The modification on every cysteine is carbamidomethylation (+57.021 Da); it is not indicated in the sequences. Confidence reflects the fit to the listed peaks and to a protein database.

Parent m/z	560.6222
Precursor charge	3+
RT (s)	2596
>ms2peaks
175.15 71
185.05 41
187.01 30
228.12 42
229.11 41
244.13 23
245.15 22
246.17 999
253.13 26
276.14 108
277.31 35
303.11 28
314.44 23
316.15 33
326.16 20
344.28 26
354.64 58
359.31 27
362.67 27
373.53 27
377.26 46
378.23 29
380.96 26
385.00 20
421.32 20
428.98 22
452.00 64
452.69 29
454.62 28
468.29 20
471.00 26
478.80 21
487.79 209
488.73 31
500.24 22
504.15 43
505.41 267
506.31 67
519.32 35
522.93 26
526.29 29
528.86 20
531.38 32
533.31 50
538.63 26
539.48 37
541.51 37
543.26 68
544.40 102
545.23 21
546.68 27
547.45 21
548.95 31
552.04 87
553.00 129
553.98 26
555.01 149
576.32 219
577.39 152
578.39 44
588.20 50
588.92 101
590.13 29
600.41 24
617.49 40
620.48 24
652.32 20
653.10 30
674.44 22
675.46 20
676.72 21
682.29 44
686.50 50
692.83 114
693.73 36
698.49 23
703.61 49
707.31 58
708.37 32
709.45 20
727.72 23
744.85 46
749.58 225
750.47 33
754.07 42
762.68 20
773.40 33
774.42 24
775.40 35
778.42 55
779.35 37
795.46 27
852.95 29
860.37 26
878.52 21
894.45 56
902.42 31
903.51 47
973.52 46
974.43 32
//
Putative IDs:
* MSKDIVVEAMAQTTR (confidence 99%)
Mods: none
Molecular formula: C69H122N20O24S2
Calculated mass: 1678.8382 Da
Precursor error: +3.9 ppm
Matched intensity: 24%
Fragment annotation: 175.15 -> y1; 276.14 -> y2; 377.26 -> y3; 505.41 -> y4; 506.31 -> y4 13C; 553.00 -> b10++; 555.01 -> parent-H2O+++; 576.32 -> y5; 674.44 -> b6; 707.31 -> y6; 708.37 -> y6 13C; 773.40 -> b7; 778.42 -> y7; 902.42 -> b8; 973.52 -> b9; 974.43 -> b9 13C

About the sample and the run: The sample was obtained from Cutibacterium granulosum DSM 20700. Cleaved with trypsin. Measured on Orbitrap Fusion Lumos (CID). MS2 resolution: low (0.5 m/z tolerance).